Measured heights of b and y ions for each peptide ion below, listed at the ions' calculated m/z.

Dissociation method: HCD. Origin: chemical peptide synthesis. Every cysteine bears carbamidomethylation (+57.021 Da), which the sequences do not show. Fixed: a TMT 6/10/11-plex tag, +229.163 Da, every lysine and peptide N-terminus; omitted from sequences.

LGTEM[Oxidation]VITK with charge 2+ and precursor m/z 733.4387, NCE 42
343.254: 68 [b1]
376.276: 100 [y1]
400.276: 36 [b2]
477.323: 88 [y2]
501.323: 35 [b3]
590.407: 55 [y3]
630.366: 72 [b4]
689.476: 23 [y4]
777.401: 9 [b5]
876.470: 4 [b6]
989.554: 2 [b7]
1090.602: 2 [b8]

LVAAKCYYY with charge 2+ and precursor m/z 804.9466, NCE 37
182.081: 3 [y1]
343.254: 100 [b1]
442.323: 68 [b2]
471.331: 27 [b5++]
513.360: 61 [b3]
551.346: 47 [b6++]
584.397: 41 [b4]
632.878: 58 [b7++]
714.410: 25 [b8++]
941.655: 5 [b5]
1025.496: 36 [y5]
1096.533: 31 [y6]
1167.571: 55 [y7]
1266.639: 45 [y8]

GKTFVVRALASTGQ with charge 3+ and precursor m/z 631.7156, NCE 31
147.076: 100 [y1]
204.098: 84 [y2]
305.146: 22 [y3]
322.728: 16 [b2++]
373.252: 14 [b3++]
392.178: 14 [y4]
446.786: 29 [b4++]
463.215: 7 [y5]
496.321: 27 [b5++]
545.855: 14 [b6++]
623.905: 12 [b7++]
715.966: 29 [b9++]
751.485: 44 [b10++]
795.001: 48 [b11++]
845.524: 52 [b12++]
874.035: 81 [b13++]
902.505: 10 [y9]
1001.574: 10 [y10]

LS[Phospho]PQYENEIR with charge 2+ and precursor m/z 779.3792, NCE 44
175.119: 100 [y1]
288.203: 84 [y2]
343.254: 49 [b1]
417.246: 7 [y3]
510.253: 4 [b2]
531.289: 28 [y4]
660.331: 6 [y5]
735.364: 5 [b4]
823.394: 8 [y6]
951.453: 4 [y7]
1048.506: 19 [y8]

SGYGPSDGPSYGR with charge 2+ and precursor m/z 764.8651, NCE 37
175.119: 8 [y1]
232.140: 3 [y2]
317.202: 9 [b1]
374.224: 10 [b2]
395.204: 3 [y3]
482.236: 1 [y4]
537.287: 15 [b3]
579.289: 4 [y5]
594.308: 15 [b4]
636.310: 100 [y6]
751.337: 2 [y7]
778.393: 5 [b6]
838.369: 1 [y8]
893.420: 46 [b7]
935.422: 5 [y9]
950.442: 10 [b8]
992.443: 8 [y10]
1134.526: 3 [b10]
1155.506: 2 [y11]
1212.528: 5 [y12]
1354.611: 3 [b12]

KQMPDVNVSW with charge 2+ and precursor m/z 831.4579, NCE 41
205.097: 8 [y1]
292.129: 6 [y2]
529.807: 100 [b5++]
579.341: 8 [b6++]
587.428: 13 [b1]
636.363: 21 [b7++]
715.487: 12 [b2]
846.527: 7 [b3]
1058.607: 10 [b5]
1157.675: 1 [b6]
1271.718: 3 [b7]